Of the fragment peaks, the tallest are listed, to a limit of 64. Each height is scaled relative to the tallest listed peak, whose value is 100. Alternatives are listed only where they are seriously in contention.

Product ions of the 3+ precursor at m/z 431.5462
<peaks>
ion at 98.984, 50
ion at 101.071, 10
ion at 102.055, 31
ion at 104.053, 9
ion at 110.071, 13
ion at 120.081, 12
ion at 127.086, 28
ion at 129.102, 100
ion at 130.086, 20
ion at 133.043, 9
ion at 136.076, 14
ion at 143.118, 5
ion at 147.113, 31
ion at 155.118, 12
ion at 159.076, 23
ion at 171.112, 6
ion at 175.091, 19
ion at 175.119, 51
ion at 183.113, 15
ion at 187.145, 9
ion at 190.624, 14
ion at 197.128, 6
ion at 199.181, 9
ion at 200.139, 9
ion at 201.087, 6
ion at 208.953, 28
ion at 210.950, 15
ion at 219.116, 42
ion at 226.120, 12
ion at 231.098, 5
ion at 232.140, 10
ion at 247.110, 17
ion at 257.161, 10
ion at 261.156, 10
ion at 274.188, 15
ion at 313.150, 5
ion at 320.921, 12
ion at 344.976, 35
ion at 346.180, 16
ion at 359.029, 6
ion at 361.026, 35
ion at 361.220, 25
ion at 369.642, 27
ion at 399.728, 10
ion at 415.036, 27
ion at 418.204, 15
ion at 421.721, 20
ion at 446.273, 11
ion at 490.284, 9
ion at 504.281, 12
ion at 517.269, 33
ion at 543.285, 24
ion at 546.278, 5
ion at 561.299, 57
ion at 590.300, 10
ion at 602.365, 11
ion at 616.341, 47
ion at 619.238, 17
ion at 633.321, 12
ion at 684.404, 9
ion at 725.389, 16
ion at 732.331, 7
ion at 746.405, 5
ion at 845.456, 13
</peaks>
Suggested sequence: NSKEC[+57.0215]LEASVR
Est. probability: 0.99
Calculated mass: 1291.6190 Da; Neutral mass: 1291.617 Da
Peak assignments:
<peaks>
ion at 98.984, 50 ?
ion at 101.071, 10 ?
ion at 102.055, 31 immonium E
ion at 104.053, 9 ?
ion at 110.071, 13 ?
ion at 120.081, 12 ?
ion at 127.086, 28 ?
ion at 129.102, 100 ?
ion at 130.086, 20 ?
ion at 133.043, 9 immonium C(cam)
ion at 136.076, 14 ?
ion at 143.118, 5 ?
ion at 147.113, 31 ?
ion at 155.118, 12 ?
ion at 159.076, 23 ?
ion at 171.112, 6 ?
ion at 175.091, 19 ?
ion at 175.119, 51 y1
ion at 183.113, 15 ?
ion at 187.145, 9 ?
ion at 190.624, 14 ?
ion at 197.128, 6 ?
ion at 199.181, 9 ?
ion at 200.139, 9 ?
ion at 201.087, 6 ?
ion at 208.953, 28 ?
ion at 210.950, 15 ?
ion at 219.116, 42 ?
ion at 226.120, 12 ?
ion at 231.098, 5 ?
ion at 232.140, 10 ?
ion at 247.110, 17 ?
ion at 257.161, 10 y2-NH3
ion at 261.156, 10 ?
ion at 274.188, 15 y2
ion at 313.150, 5 b3-NH3
ion at 320.921, 12 ?
ion at 344.976, 35 ?
ion at 346.180, 16 ?
ion at 359.029, 6 ?
ion at 361.026, 35 ?
ion at 361.220, 25 y3
ion at 369.642, 27 ?
ion at 399.728, 10 ?
ion at 415.036, 27 ?
ion at 418.204, 15 ?
ion at 421.721, 20 ?
ion at 446.273, 11 ?
ion at 490.284, 9 ?
ion at 504.281, 12 ?
ion at 517.269, 33 ?
ion at 543.285, 24 y5-H2O
ion at 546.278, 5 y9++
ion at 561.299, 57 y5
ion at 590.300, 10 ?
ion at 602.365, 11 ?
ion at 616.341, 47 ?
ion at 619.238, 17 ?
ion at 633.321, 12 ?
ion at 684.404, 9 ?
ion at 725.389, 16 ?
ion at 732.331, 7 b6
ion at 746.405, 5 ?
ion at 845.456, 13 ?
</peaks>
Probable co-eluting peptide: M[+15.9949]VVVGEGR (2+, m/z 431.73): y2 232.140, b2 247.110, b3 346.180, y4 418.204, y5 517.269, y6 616.341

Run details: Species of origin: Nasonia vitripennis. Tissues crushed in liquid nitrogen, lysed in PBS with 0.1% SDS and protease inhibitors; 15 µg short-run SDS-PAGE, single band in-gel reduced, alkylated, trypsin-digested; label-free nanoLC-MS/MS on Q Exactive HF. Protease: trypsin. Analysis was carried out on Q Exactive HF.